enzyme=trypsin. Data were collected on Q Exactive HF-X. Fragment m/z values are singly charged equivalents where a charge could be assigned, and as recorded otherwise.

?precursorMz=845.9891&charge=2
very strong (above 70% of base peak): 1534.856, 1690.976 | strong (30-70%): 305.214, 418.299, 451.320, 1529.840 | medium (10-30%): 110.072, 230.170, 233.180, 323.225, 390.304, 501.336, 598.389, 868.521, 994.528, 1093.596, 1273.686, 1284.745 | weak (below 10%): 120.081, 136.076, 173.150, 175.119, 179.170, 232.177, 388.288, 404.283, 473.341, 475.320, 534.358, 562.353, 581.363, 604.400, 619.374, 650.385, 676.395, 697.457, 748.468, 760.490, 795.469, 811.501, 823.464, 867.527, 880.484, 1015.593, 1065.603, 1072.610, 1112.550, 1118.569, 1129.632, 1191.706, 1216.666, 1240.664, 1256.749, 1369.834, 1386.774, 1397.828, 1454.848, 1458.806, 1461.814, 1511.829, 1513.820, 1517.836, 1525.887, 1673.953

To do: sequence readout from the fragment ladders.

Precursor m/z 845.9891, charge 2+, neutral mass 1689.964 Da.

y ladder as read from the C-terminus, with water plus a proton (19.018) as the base:
y1 451.320: +432.302 = K(+304.21)
y2 598.389: +147.069 = F
y3 697.457: +99.068 = V
y4 811.501: +114.044 = N
y5 868.521: +57.020 = G
y6 1015.593: +147.072 = F
y7 1072.610: +57.017 = G
y8 1129.632: +57.022 = G
y9 1216.666: +87.034 = S
y10 1273.686: +57.020 = G
Between the last y ion and the whole peptide (MH+): 417.28 = L/I with the terminal +304.21

b series, read from the N-terminus, starting from a proton (1.007):
b1 418.299: +417.292 = L/I with the terminal +304.21
b2 475.320: +57.021 = G
b3 562.353: +87.033 = S
b4 619.374: +57.021 = G
b5 676.395: +57.021 = G
b6 823.464: +147.069 = F
b7 880.484: +57.020 = G
b8 994.528: +114.044 = N
b9 1093.596: +99.068 = V
b10 1240.664: +147.068 = F
Interval from the last b ion to the full peptide (MH+ less H2O): 432.30 = K(+304.21)

Peptide: [+304.2071]-IGSGGFGNVFK[+304.2071] | calculated mass: 1689.970 Da. The steps do not tell L from I, so the letters chosen there are not shown by the ladders.

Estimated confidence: firm
Fragment ions: 451.320 (y1), 598.389 (y2), 697.457 (y3), 811.501 (y4), 868.521 (y5), 1015.593 (y6), 1072.610 (y7), 1129.632 (y8), 1216.666 (y9), 1273.686 (y10), 418.299 (b1), 475.320 (b2), 562.353 (b3), 619.374 (b4), 676.395 (b5), 823.464 (b6), 880.484 (b7), 994.528 (b8), 1093.596 (b9), 1240.664 (b10), 581.363 (y2-NH3), 390.304 (a1), 534.358 (a3), 795.469 (a6), 1065.603 (a9), 1690.976 (precursor), 120.081 (imm. F), 305.214 (intact tag)